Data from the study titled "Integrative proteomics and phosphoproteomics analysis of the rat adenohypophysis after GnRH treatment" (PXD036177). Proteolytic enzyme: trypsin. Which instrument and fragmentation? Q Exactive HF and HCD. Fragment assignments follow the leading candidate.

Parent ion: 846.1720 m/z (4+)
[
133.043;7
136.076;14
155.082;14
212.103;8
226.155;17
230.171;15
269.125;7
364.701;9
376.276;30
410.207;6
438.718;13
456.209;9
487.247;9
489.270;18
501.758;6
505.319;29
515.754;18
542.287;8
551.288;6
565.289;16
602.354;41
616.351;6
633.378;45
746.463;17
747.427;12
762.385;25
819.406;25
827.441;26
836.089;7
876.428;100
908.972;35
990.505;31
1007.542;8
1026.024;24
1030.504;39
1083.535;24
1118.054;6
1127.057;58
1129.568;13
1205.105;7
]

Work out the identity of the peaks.
133.043 is imm(C(cam)), 136.076 is imm(Y), 155.082 is GP internal, 212.103 is GGP internal, 230.171 is cleaved tag, 269.125 is GGPG internal, 376.276 is y1, 456.209 is PGVSD internal, 489.270 is b2, 505.319 is y2, 602.354 is b3, 616.351 is y3-NH3, 633.378 is y3, 746.463 is y4, 747.427 is y8²⁺, 762.385 is b4, 819.406 is b5, 827.441 is y9²⁺, 836.089 is y17³⁺, 876.428 is b6, 908.972 is y10²⁺, 990.505 is y11²⁺, 1007.542 is y6, 1026.024 is y12²⁺, 1030.504 is b8, 1083.535 is y13²⁺, 1118.054 is y14-H2O²⁺, 1127.057 is y14²⁺, 1129.568 is b9, 1205.105 is y16²⁺

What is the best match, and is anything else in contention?
[TMT6plex]-C[Carbamidomethyl]VIC[Carbamidomethyl]GGPGVSDAYYC[Carbamidomethyl]K[TMT6plex]EC[Carbamidomethyl]TIQEK[TMT6plex]
Probability correct: 99%